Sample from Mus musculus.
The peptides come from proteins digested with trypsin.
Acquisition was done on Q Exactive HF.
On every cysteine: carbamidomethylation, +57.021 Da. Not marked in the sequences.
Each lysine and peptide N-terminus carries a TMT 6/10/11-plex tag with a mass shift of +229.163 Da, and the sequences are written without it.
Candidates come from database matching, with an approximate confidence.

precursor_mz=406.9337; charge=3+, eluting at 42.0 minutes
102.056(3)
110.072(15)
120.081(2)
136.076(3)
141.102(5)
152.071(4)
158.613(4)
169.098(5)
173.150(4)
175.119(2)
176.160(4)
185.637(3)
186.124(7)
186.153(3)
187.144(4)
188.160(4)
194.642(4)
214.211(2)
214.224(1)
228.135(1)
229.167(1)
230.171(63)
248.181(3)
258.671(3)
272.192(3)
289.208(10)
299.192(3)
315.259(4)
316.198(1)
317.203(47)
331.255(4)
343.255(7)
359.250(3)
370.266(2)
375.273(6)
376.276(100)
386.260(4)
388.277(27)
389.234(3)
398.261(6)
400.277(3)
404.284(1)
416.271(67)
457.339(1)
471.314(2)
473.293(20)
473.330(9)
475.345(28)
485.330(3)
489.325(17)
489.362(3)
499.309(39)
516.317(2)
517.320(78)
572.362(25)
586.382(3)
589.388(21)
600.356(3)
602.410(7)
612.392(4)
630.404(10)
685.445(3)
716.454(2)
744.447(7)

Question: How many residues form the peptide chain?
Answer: A total of 7 residues.

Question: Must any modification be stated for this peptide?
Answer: No modifications to list.

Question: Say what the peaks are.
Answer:
mz,ion
376.276,y1
475.345,y2
589.388,y3
317.203,b1
416.271,b2
517.320,b3
630.404,b4
744.447,b5
359.250,y1-NH3
572.362,y3-NH3
685.445,y4-NH3
398.261,b2-H2O
499.309,b3-H2O
612.392,b4-H2O
289.208,a1
388.277,a2
489.325,a3
602.410,a4
716.454,a5
228.135,internal IN
230.171,whole tag

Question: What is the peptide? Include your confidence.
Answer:
- SVTINVK (99%)

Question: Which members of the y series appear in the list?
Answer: y1, y2 and y3.

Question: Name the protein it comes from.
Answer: Titin (Ttn, A2ASS6), residues 24415 to 24421.

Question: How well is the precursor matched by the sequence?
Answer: The calculated m/z comes out at 406.9322, for an error of +3.6 ppm.